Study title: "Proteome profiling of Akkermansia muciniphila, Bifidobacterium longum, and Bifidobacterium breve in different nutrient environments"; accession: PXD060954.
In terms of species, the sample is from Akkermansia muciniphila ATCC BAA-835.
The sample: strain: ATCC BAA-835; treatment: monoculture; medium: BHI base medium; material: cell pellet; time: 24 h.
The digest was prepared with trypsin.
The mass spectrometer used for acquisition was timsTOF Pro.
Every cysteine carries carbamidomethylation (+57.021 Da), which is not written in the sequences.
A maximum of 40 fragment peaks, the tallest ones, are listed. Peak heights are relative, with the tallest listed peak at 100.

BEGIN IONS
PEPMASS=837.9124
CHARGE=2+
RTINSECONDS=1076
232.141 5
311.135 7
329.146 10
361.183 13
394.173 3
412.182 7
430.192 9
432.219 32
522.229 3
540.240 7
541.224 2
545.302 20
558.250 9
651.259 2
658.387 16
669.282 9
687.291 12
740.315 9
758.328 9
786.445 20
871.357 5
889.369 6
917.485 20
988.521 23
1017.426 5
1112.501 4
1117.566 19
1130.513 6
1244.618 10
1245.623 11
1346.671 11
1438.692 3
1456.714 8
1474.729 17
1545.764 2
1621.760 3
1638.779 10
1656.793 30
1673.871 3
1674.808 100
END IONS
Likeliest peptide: EAQTQEAMQLLAEGR
ID confidence: fairly high, 90%
Chemical formula: C68H115N21O26S
Cleavages seen: 13 of 14
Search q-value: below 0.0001
From protein: Type II and III secretion system protein (Amuc_1098, B2UR39)
Residues: 65-79
Precursor neutral mass: 1673.810 Da
Order taken from the database: G14-R15
Matched peaks: [(232.141, "y2"), (311.135, "b3-H2O"), (329.146, "b3"), (361.183, "y3"), (412.182, "b4-H2O"), (430.192, "b4"), (432.219, "y4"), (540.240, "b5-H2O"), (541.224, "b5-NH3"), (545.302, "y5"), (558.250, "b5"), (658.387, "y6"), (669.282, "b6-H2O"), (687.291, "b6"), (740.315, "b7-H2O"), (758.328, "b7"), (786.445, "y7"), (871.357, "b8-H2O"), (889.369, "b8"), (917.485, "y8"), (988.521, "y9"), (1017.426, "b9"), (1112.501, "b10-H2O"), (1117.566, "y10"), (1130.513, "b10"), (1245.623, "y11"), (1346.671, "y12"), (1456.714, "y13-H2O"), (1474.729, "y13"), (1545.764, "y14"), (1674.808, "prec")]